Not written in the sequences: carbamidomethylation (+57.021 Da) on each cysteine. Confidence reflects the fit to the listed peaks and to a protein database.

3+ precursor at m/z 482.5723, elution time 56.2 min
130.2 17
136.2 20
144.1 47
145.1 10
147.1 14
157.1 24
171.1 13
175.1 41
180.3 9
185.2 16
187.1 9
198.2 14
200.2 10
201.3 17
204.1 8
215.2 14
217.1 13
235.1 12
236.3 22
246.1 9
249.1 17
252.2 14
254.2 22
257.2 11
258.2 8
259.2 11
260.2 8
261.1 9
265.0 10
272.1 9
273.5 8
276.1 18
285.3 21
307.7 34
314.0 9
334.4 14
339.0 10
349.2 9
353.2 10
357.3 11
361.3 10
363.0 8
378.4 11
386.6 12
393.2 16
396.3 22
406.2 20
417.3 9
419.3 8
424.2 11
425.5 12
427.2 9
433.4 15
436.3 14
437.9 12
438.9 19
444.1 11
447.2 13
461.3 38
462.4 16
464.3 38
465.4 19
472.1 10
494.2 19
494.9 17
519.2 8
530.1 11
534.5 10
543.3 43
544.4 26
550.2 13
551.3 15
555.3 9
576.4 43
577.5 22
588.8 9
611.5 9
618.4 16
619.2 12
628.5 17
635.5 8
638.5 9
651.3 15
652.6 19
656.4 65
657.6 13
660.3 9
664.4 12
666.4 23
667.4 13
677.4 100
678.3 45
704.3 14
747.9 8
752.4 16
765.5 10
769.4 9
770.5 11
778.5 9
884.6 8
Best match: HFEELLTDNATR, probability 0.99
Modified residues: none
Chemical formula: C62H96N18O22
Theoretical neutral mass: 1444.6947 Da
Matched intensity: 27%
Backbone bonds with an ion: 6 of 11
Protein's organism: Deinococcus radiodurans
Measured neutral mass: 1444.695 Da
Residues the ladder does not order: H1-E4, N9-T11
What each peak is: {"y1": 175.1, "a2": 257.2, "y2-NH3": 259.2, "y4": 461.3, "y4 13C": 462.4, "b4": 543.3, "y5": 576.4, "y5 13C": 577.5, "b5": 656.4, "b5 13C": 657.6, "y6": 677.4, "y6 13C": 678.3, "b6": 769.4}

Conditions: Proteins were digested with trypsin. The method of fragmentation was HCD. Fragment m/z values are accurate only to about 0.5.